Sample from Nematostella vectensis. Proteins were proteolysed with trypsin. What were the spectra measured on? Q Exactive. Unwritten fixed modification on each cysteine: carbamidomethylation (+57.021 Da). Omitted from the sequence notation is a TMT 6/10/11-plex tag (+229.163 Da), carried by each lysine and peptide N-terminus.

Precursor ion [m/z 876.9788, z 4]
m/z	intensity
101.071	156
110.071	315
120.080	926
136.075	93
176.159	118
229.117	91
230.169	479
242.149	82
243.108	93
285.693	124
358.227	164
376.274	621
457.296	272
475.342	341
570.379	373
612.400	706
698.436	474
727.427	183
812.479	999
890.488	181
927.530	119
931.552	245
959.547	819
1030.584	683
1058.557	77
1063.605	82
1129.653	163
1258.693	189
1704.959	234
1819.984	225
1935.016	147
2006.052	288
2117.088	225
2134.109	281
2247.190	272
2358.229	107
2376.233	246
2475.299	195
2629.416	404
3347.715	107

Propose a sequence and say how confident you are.
QVLQNFAVEIQADDKSELQYDHVK
How sure: confident

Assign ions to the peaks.
101.071 [immonium Q] | 110.071 [immonium H] | 120.080 [immonium F] | 136.075 [immonium Y] | 229.117 [int. VE] | 230.169 [cleaved tag] | 242.149 [int. LQ] | 243.108 [int. QN] | 358.227 [b1] | 376.274 [y1] | 457.296 [b2] | 475.342 [y2] | 570.379 [b3] | 612.400 [y3] | 698.436 [b4] | 727.427 [y4] | 812.479 [b5] | 890.488 [y5] | 931.552 [a6] | 959.547 [b6] | 1030.584 [b7] | 1058.557 [y14-H2O 2+] | 1129.653 [b8] | 1258.693 [b9] | 1704.959 [y10] | 1819.984 [y11] | 1935.016 [y12] | 2006.052 [y13] | 2117.088 [y14-NH3] | 2134.109 [y14] | 2247.190 [y15] | 2358.229 [y16-H2O] | 2376.233 [y16] | 2475.299 [y17]

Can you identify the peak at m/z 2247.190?
The ion y15 accounts for m/z 2247.190: the last 15 residues (IQADDKSELQYDHVK), charge 1+.

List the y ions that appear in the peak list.
y1, y2, y3, y4, y5, y10, y11, y12, y13, y14, y15, y16 and y17.